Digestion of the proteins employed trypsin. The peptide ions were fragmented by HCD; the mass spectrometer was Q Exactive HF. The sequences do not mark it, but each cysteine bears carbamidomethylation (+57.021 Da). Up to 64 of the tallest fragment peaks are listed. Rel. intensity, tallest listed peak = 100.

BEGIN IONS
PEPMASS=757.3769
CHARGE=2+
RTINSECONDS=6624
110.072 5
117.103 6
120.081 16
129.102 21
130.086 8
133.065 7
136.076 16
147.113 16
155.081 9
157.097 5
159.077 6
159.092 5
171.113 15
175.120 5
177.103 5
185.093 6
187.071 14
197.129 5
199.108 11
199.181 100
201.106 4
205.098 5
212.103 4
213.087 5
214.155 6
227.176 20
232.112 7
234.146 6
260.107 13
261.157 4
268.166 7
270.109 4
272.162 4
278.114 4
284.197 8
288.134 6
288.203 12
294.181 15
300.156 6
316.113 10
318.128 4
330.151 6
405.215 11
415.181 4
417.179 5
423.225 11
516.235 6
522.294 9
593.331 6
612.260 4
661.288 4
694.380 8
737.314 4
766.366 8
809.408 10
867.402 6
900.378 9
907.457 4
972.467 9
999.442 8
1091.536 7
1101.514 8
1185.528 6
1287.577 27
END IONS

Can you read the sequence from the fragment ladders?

Precursor record: m/z 757.3769 | charge 2+ | neutral mass 1512.739 Da.

The y ions, taken from the C-terminus, build up from water plus a proton (19.018):
y1 147.113: +128.095 = K
y2 294.181: +147.068 = F
y3 423.225: +129.044 = E
y4 522.294: +99.069 = V
y5 593.331: +71.037 = A
y6 694.380: +101.049 = T
y7 809.408: +115.028 = D
y8 972.467: +163.059 = Y
y9 1101.514: +129.047 = E
y? 1287.577: +186.063 = a gap consistent with W, or A + D, or E + G
Step from the final y ion to the whole peptide (MH+): 226.17 = possibly L/I + L/I

b ladder as read from the N-terminus, with a proton (1.007) as the base:
b2 227.176: +226.169 = possibly L/I + L/I
b3 284.197: +57.021 = G
b? 1091.536: +807.339 = unidentified residues
Going from the last b ion to the whole peptide (MH+ minus water): 404.20 = unidentified residues

Between the cleavages of b 284.197 and y 1101.514, by the precursor mass: 129.04 = E

Sequence with mass gaps: <226.169>GEEYDTAVEFK.

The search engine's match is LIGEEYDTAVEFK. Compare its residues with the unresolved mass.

226.169 = LI (calculated 226.168)
Whole peptide: calculated 1512.735 Da, measured 1512.739.

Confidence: 0.99
Peak labels: 120.081: imm(F) | 129.102: y1-H2O | 130.086: y1-NH3 | 136.076: imm(Y) | 147.113: y1 | 159.077: int. GE-CO | 171.113: int. IG | 187.071: int. GE | 199.181: a2 | 227.176: b2 | 272.162: int. TAV | 284.197: b3 | 294.181: y2 | 300.156: int. IGE | 316.113: int. GEE | 405.215: y3-H2O | 423.225: y3 | 522.294: y4 | 593.331: y5 | 694.380: y6 | 809.408: y7 | 972.467: y8 | 1091.536: b10 | 1101.514: y9 | 1287.577: y11